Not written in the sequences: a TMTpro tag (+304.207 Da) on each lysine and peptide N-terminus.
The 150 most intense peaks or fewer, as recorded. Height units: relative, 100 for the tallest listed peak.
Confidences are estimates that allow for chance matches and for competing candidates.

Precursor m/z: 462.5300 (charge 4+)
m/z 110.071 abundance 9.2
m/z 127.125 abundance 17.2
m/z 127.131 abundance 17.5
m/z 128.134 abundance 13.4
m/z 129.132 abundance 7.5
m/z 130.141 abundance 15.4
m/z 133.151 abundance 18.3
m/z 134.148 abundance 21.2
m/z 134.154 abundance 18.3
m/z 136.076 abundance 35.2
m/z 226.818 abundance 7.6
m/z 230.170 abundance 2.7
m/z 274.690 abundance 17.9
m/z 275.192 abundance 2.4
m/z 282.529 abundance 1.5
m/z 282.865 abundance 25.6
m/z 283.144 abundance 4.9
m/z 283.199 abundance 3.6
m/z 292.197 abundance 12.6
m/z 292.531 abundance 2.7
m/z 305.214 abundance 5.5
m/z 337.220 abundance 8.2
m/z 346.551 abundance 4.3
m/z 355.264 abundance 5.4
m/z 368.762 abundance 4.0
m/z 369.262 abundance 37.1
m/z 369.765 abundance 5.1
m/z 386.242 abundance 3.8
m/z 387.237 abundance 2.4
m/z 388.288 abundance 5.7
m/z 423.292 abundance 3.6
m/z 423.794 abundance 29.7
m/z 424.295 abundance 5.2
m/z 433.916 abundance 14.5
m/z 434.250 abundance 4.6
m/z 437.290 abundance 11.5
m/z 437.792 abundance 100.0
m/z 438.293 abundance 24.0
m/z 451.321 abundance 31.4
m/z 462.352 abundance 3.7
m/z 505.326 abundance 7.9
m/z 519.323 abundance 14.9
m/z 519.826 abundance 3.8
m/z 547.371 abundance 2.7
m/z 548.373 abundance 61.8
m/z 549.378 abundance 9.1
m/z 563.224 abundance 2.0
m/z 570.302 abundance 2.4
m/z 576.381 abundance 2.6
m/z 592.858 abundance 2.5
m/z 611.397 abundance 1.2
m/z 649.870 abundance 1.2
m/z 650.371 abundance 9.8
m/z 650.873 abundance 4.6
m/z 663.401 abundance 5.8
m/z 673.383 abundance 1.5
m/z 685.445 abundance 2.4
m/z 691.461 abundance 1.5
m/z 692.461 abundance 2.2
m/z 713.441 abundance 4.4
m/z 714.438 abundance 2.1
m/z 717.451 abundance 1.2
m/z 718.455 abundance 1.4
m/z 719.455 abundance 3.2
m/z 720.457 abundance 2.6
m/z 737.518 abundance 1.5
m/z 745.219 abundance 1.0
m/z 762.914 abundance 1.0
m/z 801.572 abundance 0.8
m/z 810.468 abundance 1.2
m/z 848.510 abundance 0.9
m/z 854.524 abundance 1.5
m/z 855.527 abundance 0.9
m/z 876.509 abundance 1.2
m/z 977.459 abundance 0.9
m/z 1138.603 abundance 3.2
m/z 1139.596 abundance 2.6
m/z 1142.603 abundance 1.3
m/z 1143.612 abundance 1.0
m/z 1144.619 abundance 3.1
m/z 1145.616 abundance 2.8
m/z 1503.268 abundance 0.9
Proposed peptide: KHYFDPK
Probability: 0.99
PTMs: only the fixed ones
Molecular formula: C69[13C]21H138N14[15N]6O20
Matched intensity: 74%
Backbone bonds with an ion: 6 of 6
Marked peaks:
m/z 110.071: immonium H
m/z 127.125: tag reporter
m/z 127.131: tag reporter
m/z 128.134: tag reporter
m/z 129.132: tag reporter
m/z 130.141: tag reporter
m/z 133.151: tag reporter
m/z 134.148: tag reporter
m/z 134.154: tag reporter
m/z 136.076: immonium Y
m/z 274.690: y2^2
m/z 275.192: y2^2 M+1
m/z 292.197: b2^3
m/z 292.531: b2^3 M+1
m/z 305.214: whole tag
m/z 346.551: b3^3
m/z 369.262: b1^2
m/z 369.765: b1^2 M+1
m/z 433.916: b5^3
m/z 434.250: b5^3 M+1
m/z 437.792: b2^2
m/z 438.293: b2^2 M+1
m/z 451.321: y1
m/z 519.323: b3^2
m/z 519.826: b3^2 M+1
m/z 548.373: y2
m/z 549.378: y2 M+1
m/z 563.224: internal HYFD
m/z 592.858: b4^2
m/z 650.371: b5^2
m/z 650.873: b5^2 M+1
m/z 663.401: y3
m/z 737.518: b1
m/z 810.468: y4

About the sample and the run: Peptides were produced with trypsin as the protease. Instrument used: Orbitrap Fusion Lumos.